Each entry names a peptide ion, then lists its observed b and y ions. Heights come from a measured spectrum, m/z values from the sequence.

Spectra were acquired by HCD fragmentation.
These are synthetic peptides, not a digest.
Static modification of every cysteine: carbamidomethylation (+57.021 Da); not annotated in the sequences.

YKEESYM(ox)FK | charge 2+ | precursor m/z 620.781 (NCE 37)
mz:147.11 int:52 [y1]
mz:292.17 int:56 [b2]
mz:294.18 int:94 [y2]
mz:421.21 int:44 [b3]
mz:441.22 int:60 [y3]
mz:539.25 int:40 [y8^2+]
mz:550.25 int:4 [b4]
mz:604.28 int:21 [y4]
mz:637.28 int:12 [b5]
mz:691.31 int:48 [y5]
mz:800.35 int:10 [b6]
mz:820.35 int:48 [y6]
mz:949.40 int:100 [y7]
mz:1077.49 int:10 [y8]

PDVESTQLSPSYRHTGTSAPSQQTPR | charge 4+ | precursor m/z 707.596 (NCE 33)
mz:175.12 int:8 [y1]
mz:213.09 int:49 [b2]
mz:272.17 int:12 [y2]
mz:312.16 int:26 [b3]
mz:373.22 int:9 [y3]
mz:407.21 int:62 [y7^2+]
mz:441.20 int:34 [b4]
mz:486.25 int:4 [y9^2+]
mz:501.28 int:24 [y4]
mz:528.23 int:11 [b5]
mz:619.63 int:5 [b17^3+]
mz:629.34 int:21 [y5]
mz:716.37 int:35 [y6]
mz:757.34 int:33 [b7]
mz:796.39 int:12 [y22^3+]
mz:799.38 int:7 [b14^2+]
mz:813.42 int:100 [y7]
mz:843.92 int:4 [y15^2+]
mz:870.42 int:8 [b8]
mz:872.43 int:6 [y24^3+]
mz:878.42 int:7 [b16^2+]
mz:884.46 int:8 [y8]
mz:887.43 int:13 [y16^2+]
mz:935.96 int:99 [y17^2+]
mz:971.49 int:20 [y9]
mz:972.46 int:14 [b18^2+]
mz:979.48 int:46 [y18^2+]
mz:1036.02 int:14 [y19^2+]
mz:1072.54 int:5 [y10]
mz:1100.05 int:5 [y20^2+]
mz:1129.56 int:5 [y11]
mz:1150.57 int:4 [y21^2+]
mz:1230.61 int:7 [y12]

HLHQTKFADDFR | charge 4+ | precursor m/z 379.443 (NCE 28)
mz:175.12 int:16 [y1]
mz:194.61 int:27 [b3^2+]
mz:219.11 int:4 [y3^2+]
mz:251.15 int:21 [b2]
mz:258.64 int:6 [b4^2+]
mz:298.16 int:1 [b7^3+]
mz:309.16 int:4 [b5^2+]
mz:321.84 int:5 [b8^3+]
mz:322.19 int:100 [y2]
mz:360.19 int:8 [b9^3+]
mz:373.21 int:11 [b6^2+]
mz:388.21 int:10 [b3]
mz:398.53 int:5 [b10^3+]
mz:422.21 int:4 [y10^3+]
mz:437.21 int:40 [y3]
mz:446.74 int:7 [b7^2+]
mz:449.72 int:3 [y7^2+]
mz:459.90 int:3 [y11^3+]
mz:482.26 int:11 [b8^2+]
mz:500.25 int:4 [y8^2+]
mz:539.78 int:3 [b9^2+]
mz:552.24 int:29 [y4]
mz:564.28 int:3 [y9^2+]
mz:597.29 int:3 [b10^2+]
mz:617.32 int:6 [b5]
mz:623.28 int:18 [y5]
mz:770.35 int:17 [y6]
mz:898.44 int:2 [y7]